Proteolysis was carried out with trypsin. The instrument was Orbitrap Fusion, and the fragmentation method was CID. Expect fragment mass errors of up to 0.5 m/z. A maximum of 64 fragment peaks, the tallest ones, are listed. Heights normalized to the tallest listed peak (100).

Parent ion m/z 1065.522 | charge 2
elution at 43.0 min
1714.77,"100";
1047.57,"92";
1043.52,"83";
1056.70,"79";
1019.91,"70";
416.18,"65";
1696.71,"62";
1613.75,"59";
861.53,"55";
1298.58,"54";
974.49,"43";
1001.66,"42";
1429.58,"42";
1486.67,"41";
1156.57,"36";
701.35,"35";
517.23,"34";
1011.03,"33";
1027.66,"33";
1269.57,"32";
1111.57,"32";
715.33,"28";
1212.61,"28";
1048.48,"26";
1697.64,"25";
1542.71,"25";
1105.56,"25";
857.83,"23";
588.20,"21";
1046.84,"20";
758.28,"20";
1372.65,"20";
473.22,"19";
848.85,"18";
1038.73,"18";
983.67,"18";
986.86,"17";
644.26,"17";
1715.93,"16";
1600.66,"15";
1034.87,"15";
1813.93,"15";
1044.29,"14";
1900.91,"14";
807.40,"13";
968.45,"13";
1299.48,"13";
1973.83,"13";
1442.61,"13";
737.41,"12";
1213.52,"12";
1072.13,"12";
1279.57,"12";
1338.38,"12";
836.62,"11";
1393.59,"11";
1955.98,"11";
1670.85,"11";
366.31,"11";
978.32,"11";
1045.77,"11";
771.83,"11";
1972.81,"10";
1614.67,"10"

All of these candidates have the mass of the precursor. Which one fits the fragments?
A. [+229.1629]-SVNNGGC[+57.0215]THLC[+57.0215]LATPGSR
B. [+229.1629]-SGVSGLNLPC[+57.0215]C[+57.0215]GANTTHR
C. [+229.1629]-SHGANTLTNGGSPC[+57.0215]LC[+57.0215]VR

A fits best.

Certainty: 0.99
Explained peaks:
* 416.18 = y4
* 517.23 = y5
* 588.20 = y6
* 644.26 = b4
* 701.35 = y7 or b5
* 715.33 = y13^2 or b11^2
* 758.28 = b6
* 771.83 = b12^2
* 807.40 = b13^2
* 848.85 = y16-H2O^2 or b14-H2O^2
* 857.83 = y16^2 or b14^2
* 861.53 = y8
* 974.49 = y9
* 1056.70 = parent-H2O^2
* 1111.57 = y10
* 1156.57 = b9
* 1212.61 = y11
* 1213.52 = y11 13C
* 1269.57 = b10
* 1372.65 = y12
* 1429.58 = y13 or b11
* 1486.67 = y14
* 1542.71 = b12
* 1600.66 = y15
* 1613.75 = b13
* 1614.67 = b13 13C
* 1696.71 = b14-H2O or y16-H2O
* 1714.77 = y16
* 1715.93 = y16 13C
* 1813.93 = y17
* 1955.98 = b17